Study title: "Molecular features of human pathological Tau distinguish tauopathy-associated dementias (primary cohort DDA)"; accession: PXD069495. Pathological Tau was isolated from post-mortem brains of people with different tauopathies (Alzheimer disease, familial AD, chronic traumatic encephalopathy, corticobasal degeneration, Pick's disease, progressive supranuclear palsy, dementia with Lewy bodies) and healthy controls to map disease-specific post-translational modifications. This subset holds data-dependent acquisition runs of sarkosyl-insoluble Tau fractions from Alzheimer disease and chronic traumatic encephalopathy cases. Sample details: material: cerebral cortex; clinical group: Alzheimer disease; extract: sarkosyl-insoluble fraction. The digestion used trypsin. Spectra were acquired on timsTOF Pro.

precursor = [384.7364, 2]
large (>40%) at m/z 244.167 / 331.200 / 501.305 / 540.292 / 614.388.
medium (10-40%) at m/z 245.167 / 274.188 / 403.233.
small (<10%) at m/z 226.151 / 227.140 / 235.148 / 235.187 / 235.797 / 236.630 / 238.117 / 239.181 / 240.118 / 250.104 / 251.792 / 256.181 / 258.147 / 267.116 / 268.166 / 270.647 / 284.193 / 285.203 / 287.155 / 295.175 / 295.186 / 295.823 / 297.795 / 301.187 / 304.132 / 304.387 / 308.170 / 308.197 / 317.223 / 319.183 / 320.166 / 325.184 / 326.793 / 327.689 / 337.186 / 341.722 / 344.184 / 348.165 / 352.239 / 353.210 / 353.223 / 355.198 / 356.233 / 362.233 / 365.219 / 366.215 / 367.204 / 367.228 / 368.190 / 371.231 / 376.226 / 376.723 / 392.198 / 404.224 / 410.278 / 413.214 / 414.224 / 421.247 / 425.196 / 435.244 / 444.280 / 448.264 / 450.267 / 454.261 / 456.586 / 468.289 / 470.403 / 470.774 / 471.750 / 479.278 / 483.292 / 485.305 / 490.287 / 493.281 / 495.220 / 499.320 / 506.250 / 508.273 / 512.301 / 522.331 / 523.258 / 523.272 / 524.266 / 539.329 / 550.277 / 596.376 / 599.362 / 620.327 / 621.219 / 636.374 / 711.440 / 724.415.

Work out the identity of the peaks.
y2-NH3+: 227.14
y2+: 244.17
GLS internal: 258.15
b3+: 268.17
b4+: 325.18
y3+: 331.20
GLSP internal: 355.20
LGLS internal: 371.23
p-NH3++: 376.23
y4+: 444.28
y5-H2O+: 483.29
y5+: 501.31
y6-H2O+: 596.38
y6+: 614.39
y7+: 711.44

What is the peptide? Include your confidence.
- GPLGLSPK (99%)

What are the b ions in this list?
b3 and b4.

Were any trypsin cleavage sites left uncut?
No missed sites.